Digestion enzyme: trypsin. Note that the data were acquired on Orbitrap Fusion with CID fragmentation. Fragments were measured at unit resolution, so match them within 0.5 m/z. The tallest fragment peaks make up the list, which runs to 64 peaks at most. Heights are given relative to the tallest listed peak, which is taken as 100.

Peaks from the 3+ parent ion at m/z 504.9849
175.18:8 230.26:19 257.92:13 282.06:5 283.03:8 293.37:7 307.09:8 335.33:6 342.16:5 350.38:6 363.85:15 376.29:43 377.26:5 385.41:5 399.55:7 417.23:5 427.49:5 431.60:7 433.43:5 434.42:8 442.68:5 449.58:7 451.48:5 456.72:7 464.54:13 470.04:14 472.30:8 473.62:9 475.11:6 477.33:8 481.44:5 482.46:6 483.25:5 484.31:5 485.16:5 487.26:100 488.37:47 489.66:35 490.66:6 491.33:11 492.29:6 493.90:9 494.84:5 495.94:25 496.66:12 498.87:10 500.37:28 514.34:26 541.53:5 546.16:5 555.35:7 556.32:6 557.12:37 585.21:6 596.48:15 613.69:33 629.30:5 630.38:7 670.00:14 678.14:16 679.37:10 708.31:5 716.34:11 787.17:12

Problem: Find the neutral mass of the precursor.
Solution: Applying (m/z − 1.00728) × 3 yields 1511.933 Da.

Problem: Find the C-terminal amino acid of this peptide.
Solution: It is arginine (R).

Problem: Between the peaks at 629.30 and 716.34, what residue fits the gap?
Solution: The peaks are 87.04 apart, matching serine (S) with residue mass 87.03.

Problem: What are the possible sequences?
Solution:
1) [TMT6plex]-RQVIASDLIIR (99%)

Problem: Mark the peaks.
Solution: 175.18 -> y_1, 629.30 -> y_5, 716.34 -> y_6, 363.85 -> b_4 2+, 557.12 -> b_8 2+, 613.69 -> b_9 2+, 670.00 -> b_10 2+, 257.92 -> b_2 2+ or y_4 2+, 491.33 -> b_7-H2O 2+ or y_9-H2O 2+, 500.37 -> y_9 2+ or b_7 2+, 514.34 -> y_4 or b_2

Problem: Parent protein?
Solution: Low-density lipoprotein receptor-related protein 2 (LRP2, P98164), residues 1633 to 1643.